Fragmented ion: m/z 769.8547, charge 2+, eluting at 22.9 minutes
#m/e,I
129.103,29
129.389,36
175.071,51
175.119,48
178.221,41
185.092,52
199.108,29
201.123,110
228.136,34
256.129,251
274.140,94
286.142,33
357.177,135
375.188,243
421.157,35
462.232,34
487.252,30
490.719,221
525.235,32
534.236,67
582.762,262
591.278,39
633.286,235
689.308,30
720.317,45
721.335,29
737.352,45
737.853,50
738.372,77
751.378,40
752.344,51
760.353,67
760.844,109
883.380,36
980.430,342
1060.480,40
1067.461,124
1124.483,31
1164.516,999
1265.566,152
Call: SSVTPSPYEETGER
Est. probability: 99%
Monoisotopic mass: 1537.6896 Da
Precursor mass error: +3.4 ppm
Intensity explained: 85%
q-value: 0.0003
Observed mass: 1537.695 Da
Residues whose order the peaks leave open: T11-E13
What each peak is:
- 175.119: y1+
- 462.232: y4+
- 591.278: y5+
- 720.317: y6+
- 883.380: y7+
- 980.430: y8+
- 490.719: y8++
- 1067.461: y9+
- 534.236: y9++
- 1164.516: y10+
- 582.762: y10++
- 1265.566: y11+
- 633.286: y11++
- 175.071: b2+
- 274.140: b3+
- 375.188: b4+
- 525.235: y9-H2O++
- 256.129: b3-H2O+
- 357.177: b4-H2O+
- 760.844: prec-H2O++
- 185.092: int PS
- 199.108: int TP
- 201.123: int VT
- 286.142: int TPS

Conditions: Experimental condition: run type: standard; material: synthetic tryptic peptide pool. Fragment spectra were generated by HCD and measured on Orbitrap Fusion ETD. The sample consists of synthetic peptides.